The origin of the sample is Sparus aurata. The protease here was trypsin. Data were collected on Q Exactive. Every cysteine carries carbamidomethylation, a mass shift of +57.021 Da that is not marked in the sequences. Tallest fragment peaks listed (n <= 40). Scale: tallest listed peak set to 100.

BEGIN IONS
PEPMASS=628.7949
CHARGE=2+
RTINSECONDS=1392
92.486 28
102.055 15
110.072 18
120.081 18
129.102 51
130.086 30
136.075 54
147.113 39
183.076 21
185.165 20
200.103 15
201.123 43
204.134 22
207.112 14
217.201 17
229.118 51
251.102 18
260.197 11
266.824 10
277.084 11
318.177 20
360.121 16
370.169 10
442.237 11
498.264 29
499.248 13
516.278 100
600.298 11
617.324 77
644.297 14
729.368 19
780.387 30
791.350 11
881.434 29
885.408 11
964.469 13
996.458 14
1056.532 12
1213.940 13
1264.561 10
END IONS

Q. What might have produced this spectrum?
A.
#1 VEM[+15.9949]TYTPTNGK (prob. 99%)

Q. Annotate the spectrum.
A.
147.11  y1
204.13  y2
318.18  y3
516.28  y5
617.32  y6
780.39  y7
881.43  y8
229.12  b2
129.10  y1-H2O
130.09  y1-NH3
498.26  y5-H2O
499.25  y5-NH3
600.30  y6-NH3
964.47  y9-CH4SO
201.12  a2
277.08  int. EM[+15.9949]
370.17  int. PTNG
102.06  imm. E
136.08  imm. Y